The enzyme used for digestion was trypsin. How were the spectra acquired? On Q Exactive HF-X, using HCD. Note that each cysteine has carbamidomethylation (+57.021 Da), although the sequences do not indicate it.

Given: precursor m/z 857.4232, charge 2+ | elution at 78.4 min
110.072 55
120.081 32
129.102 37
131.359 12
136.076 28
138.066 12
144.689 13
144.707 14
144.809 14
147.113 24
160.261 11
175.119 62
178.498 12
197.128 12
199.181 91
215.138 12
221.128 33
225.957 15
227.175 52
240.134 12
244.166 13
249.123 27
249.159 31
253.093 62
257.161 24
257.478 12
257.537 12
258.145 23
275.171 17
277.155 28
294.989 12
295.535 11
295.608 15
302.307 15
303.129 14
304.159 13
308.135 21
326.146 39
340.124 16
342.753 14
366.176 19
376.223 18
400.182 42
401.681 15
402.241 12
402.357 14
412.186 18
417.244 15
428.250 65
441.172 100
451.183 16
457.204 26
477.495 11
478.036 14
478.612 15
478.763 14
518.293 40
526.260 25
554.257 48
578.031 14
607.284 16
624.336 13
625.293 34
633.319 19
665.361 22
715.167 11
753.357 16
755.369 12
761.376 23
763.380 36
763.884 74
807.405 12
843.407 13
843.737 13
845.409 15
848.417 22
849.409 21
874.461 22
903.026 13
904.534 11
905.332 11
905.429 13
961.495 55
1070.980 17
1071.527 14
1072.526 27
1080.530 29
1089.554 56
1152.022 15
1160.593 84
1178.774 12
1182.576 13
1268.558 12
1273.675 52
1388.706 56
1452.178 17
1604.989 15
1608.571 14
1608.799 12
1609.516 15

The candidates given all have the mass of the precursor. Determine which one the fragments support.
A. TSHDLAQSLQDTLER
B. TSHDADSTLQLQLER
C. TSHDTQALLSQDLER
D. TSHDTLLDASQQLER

Choose A, TSHDLAQSLQDTLER. Compare the matched b and y ions: 18 for A, 8 for B, 9 for C and 8 for D.

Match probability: 99%
Labelled peaks: imm H = 110.072, y1 = 175.119, y2 = 304.159, b3-H2O = 308.135, b3 = 326.146, int SHD = 340.124, int HDL = 366.176, b8-NH3++ = 412.186, y3 = 417.244, b4 = 441.172, y4 = 518.293, a5 = 526.260, b5 = 554.257, b6-H2O = 607.284, b6 = 625.293, y5 = 633.319, b7 = 753.357, y6 = 761.376, y13++ = 763.380, precursor-H2O++ = 848.417, y7 = 874.461, y8 = 961.495, y9-NH3 = 1072.526, y9 = 1089.554, y10 = 1160.593, y11 = 1273.675, y12 = 1388.706